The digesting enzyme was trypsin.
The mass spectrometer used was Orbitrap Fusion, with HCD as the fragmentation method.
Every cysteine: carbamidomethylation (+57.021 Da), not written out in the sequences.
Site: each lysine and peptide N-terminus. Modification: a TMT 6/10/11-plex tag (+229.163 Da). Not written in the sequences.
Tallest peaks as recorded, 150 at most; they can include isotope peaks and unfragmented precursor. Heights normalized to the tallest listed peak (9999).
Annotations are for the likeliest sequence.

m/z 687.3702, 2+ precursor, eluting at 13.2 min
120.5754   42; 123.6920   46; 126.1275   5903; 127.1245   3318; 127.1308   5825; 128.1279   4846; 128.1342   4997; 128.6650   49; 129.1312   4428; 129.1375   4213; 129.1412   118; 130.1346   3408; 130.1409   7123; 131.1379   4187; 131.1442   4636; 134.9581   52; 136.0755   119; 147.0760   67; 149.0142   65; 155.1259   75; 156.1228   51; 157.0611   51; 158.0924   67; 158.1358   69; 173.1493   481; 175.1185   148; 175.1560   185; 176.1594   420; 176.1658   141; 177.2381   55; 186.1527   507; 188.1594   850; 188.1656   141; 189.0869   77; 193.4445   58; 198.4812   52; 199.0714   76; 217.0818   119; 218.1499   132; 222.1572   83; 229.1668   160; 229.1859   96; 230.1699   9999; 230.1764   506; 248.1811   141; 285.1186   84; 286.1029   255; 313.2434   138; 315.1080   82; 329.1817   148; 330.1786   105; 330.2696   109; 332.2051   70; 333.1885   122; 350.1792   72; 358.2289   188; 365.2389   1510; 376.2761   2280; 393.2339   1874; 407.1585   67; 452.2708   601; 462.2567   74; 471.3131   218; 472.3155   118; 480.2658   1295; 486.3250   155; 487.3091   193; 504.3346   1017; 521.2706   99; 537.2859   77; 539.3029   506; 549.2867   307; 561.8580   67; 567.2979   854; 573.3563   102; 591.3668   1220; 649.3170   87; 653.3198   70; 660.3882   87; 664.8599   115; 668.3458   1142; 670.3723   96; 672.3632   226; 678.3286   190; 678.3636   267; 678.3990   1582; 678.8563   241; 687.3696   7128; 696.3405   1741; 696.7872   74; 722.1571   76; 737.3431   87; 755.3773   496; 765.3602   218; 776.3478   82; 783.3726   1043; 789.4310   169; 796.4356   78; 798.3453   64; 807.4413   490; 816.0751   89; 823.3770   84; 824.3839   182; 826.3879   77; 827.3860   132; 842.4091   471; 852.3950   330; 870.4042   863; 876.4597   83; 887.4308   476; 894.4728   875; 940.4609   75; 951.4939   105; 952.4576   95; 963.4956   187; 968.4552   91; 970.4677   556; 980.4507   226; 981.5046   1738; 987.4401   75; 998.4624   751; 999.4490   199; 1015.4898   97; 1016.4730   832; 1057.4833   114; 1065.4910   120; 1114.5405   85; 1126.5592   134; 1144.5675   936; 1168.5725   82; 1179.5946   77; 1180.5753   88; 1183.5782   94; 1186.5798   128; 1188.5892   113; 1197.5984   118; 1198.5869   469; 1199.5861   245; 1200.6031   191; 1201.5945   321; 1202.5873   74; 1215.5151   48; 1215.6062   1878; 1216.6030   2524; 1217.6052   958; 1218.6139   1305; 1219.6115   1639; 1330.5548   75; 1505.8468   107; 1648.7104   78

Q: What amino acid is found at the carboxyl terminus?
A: K (lysine).

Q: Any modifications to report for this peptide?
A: None to report.

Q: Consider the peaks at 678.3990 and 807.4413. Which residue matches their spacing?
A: The spacing of 129.0423 matches glutamate (E), whose residue mass is 129.0426.

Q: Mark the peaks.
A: reporter ion at 126.1275 | reporter ion at 127.1245 | reporter ion at 127.1308 | reporter ion at 128.1279 | reporter ion at 128.1342 | reporter ion at 129.1312 | reporter ion at 129.1375 | reporter ion at 129.1412 | reporter ion at 130.1346 | reporter ion at 130.1409 | reporter ion at 131.1379 | reporter ion at 131.1442 | Y immonium at 136.0755 | int SE-CO at 189.0869 | int SE-H2O at 199.0714 | int SE at 217.0818 | whole tag at 230.1699 | a1 at 365.2389 | y1 at 376.2761 | b1 at 393.2339 | a2 at 452.2708 | b2-H2O at 462.2567 | b2 at 480.2658 | y2-H2O at 486.3250 | y2-NH3 at 487.3091 | y2 at 504.3346 | a3 at 539.3029 | b3-H2O at 549.2867 | b3 at 567.2979 | y3-H2O at 573.3563 | y3 at 591.3668 | y4-H2O at 660.3882 | a4 at 668.3458 | b4-H2O at 678.3286 | p-H2O²⁺ at 678.3636 | y4 at 678.3990 | p-NH3²⁺ at 678.8563 | p²⁺ at 687.3696 | b4 at 696.3405 | a5 at 755.3773 | b5-H2O at 765.3602 | b5 at 783.3726 | y5-H2O at 789.4310 | y5 at 807.4413 | a6 at 842.4091 | b6-H2O at 852.3950 | b6 at 870.4042 | y6-H2O at 876.4597 | y6 at 894.4728 | y7-H2O at 963.4956 | a7 at 970.4677 | b7-H2O at 980.4507 | y7 at 981.5046 | b7 at 998.4624

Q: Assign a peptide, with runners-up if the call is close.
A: YSSESSQK
Conf.: very strong
Close rivals: none

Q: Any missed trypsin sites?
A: The peptide contains none.

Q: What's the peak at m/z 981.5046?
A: The ion at m/z 981.5046 is y7, corresponding to the last 7 residues (SSESSQK), charge 1+.

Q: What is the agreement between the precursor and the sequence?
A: Calculated m/z: 687.3693; error: +1.3 ppm.